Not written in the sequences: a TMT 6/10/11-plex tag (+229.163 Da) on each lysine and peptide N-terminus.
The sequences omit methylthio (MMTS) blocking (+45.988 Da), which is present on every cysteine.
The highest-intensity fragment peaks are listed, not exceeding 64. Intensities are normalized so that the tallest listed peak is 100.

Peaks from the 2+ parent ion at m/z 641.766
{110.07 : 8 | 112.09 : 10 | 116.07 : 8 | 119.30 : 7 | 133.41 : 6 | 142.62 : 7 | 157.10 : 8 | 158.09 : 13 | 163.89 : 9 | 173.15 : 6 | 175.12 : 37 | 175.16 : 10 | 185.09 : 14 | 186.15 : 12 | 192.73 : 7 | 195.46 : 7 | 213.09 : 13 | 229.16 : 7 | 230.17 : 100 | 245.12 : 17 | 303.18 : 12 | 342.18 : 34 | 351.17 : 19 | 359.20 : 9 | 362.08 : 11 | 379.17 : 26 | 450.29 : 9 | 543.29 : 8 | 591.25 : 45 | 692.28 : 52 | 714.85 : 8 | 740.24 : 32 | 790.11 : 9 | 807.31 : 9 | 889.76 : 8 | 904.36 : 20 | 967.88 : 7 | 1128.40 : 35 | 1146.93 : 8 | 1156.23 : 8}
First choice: CPDCPSPSR, 99%
Modified residues: only the fixed ones
Intensity explained: 70%
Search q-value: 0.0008
Source protein: Fetuin B (FETUB, G1SEK8)
Location: 184-192
Taxon: Oryctolagus cuniculus
Measured neutral mass: 1281.517 Da
Order not fixed by the main ion series: P5-S6, P7-S8
Fragment annotation: 112.09 is imm. R-NH3 | 157.10 is int(PS-CO) | 158.09 is y1-NH3 | 175.12 is y1 | 185.09 is int(PS) | 213.09 is int(PD) | 230.17 is intact tag | 245.12 is y2-NH3 | 342.18 is y3-NH3 | 351.17 is a1 | 359.20 is y3 | 362.08 is int(PDC) | 379.17 is b1 | 543.29 is y5 | 591.25 is b3 | 692.28 is y6 | 740.24 is b4 | 807.31 is y7 | 904.36 is y8

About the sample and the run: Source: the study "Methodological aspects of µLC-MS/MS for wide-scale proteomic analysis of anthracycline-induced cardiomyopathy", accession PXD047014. organism=Oryctolagus cuniculus. Sample details: strain: New Zealand White; material: left ventricular myocardium; tmt channels: daunorubicin-treated and saline control, 3 animals each. The proteins underwent trypsin digestion. Instrument and fragmentation method: Q Exactive, HCD.